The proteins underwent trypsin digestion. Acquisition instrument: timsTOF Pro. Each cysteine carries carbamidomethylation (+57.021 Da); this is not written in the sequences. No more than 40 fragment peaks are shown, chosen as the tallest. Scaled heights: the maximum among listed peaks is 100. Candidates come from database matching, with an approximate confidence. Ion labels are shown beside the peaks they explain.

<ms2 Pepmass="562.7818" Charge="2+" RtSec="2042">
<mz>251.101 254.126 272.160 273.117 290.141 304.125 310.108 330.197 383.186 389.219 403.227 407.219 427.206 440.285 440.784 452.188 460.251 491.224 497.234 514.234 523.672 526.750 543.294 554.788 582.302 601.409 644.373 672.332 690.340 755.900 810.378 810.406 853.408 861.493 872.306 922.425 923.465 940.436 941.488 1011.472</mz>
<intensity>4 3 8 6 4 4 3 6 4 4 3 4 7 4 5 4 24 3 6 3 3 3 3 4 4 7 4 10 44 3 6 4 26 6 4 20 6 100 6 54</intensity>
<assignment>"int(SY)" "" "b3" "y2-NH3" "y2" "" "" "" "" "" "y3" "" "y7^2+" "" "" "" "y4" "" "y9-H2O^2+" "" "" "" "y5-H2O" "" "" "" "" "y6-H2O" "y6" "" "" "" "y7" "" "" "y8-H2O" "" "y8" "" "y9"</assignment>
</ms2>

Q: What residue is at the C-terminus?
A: Residue: arginine (R).

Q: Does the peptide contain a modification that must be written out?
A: No modifications to list.

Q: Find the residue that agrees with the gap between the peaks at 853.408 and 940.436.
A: The gap amounts to 87.028; the matching residue is serine (S) at residue mass 87.032.

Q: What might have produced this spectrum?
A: IASYETGLDR
ID confidence: confident, 99%

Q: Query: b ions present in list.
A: b3.

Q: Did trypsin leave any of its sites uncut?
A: Zero.

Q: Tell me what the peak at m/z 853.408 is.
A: For m/z 853.408, the assignment is y7: the last 7 residues (YETGLDR), charge 1+.

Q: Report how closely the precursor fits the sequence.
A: Calc. m/z 562.7828, error -1.7 ppm.